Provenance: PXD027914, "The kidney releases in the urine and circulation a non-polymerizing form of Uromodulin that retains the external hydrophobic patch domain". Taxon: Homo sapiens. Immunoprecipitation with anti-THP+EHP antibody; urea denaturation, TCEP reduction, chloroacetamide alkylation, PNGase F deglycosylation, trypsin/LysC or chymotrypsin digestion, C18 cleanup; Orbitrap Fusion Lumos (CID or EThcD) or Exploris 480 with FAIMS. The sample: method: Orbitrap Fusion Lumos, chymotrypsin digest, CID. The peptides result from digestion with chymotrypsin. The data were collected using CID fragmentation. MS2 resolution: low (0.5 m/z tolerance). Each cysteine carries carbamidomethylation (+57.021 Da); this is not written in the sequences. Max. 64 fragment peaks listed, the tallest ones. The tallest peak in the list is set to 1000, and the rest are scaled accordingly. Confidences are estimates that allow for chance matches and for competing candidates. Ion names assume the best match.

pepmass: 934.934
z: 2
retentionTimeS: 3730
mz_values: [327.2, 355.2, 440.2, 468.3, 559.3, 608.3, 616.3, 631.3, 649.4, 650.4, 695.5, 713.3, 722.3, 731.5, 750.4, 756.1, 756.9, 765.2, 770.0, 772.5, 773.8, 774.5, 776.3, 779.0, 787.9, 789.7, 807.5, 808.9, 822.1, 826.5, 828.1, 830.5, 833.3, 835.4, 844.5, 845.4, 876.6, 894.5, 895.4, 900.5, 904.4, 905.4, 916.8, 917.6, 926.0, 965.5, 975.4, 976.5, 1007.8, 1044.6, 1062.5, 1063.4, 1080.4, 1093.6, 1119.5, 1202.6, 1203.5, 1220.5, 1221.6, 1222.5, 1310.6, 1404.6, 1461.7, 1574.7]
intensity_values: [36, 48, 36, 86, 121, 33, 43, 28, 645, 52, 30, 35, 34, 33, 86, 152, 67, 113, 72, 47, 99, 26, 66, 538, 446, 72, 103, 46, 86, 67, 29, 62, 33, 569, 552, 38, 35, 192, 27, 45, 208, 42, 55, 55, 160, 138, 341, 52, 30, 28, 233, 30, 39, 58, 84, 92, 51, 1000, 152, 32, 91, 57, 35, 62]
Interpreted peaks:
mz,ion
559.3,b4+
616.3,b5+
631.3,y6-H2O+
649.4,y6+
650.4,y6+ isotope
750.4,y7+
776.3,b6+
779.0,b16-H2O++
787.9,b16++
807.5,y8+
833.3,b7+
835.4,b17-H2O++
844.5,b17++
894.5,y9+
895.4,y9+ isotope
904.4,b8+
905.4,b8+ isotope
926.0,precursor-H2O++
965.5,y10+
975.4,b9+
976.5,b9+ isotope
1044.6,b10-H2O+
1062.5,b10+
1063.4,b10+ isotope
1093.6,y12+
1119.5,b11+
1202.6,b12-H2O+
1220.5,b12+
1221.6,b12+ isotope
1310.6,y14+
1404.6,b14+
1461.7,b15+
1574.7,b16+
Interpretation: CRELGCGAASGTPSGILY
Confidence: almost certain
Chemical formula: C77H125N23O27S2
Calculated monoisotopic mass: 1867.8557 Da
Bond coverage: 13 of 17
Precursor neutral mass: 1867.853 Da
Stretches of unproven order: C1-L4, P13-S14